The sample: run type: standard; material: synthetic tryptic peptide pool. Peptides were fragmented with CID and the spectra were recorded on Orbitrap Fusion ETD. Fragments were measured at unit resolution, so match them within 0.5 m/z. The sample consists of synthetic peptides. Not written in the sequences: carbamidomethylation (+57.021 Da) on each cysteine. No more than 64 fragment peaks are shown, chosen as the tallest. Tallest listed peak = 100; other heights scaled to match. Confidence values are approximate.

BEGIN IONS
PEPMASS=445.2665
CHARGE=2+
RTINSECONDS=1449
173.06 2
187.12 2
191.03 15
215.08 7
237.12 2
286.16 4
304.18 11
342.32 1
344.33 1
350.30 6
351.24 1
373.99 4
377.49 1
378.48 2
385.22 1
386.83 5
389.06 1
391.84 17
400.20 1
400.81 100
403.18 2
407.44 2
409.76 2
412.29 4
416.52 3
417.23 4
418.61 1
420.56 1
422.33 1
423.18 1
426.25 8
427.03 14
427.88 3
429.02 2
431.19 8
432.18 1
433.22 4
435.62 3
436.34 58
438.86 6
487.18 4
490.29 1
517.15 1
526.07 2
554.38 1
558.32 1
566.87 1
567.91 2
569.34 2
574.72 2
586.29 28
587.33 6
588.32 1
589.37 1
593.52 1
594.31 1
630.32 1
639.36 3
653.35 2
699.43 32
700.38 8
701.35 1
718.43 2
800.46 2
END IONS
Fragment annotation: y2 191.03, y3-H2O 286.16, y3 304.18, b3 373.99, b7-H2O 2+ 391.84, b7 2+ 400.81, precursor-H2O 2+ 436.34, b4 487.18, b5 586.29, b5 iso1 587.33, b6 699.43, b6 iso1 700.38
Ranking:
* VHHLVLTA (0.99)
Mods: none; Elemental formula: C41H68N12O10; Calculated monoisotopic mass: 888.5181 Da; Precursor error: +0.3 ppm; Bond coverage: 5 of 7; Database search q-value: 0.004; Cleavage: one end was not made by the enzyme; Order not fixed by the main ion series: V1-H3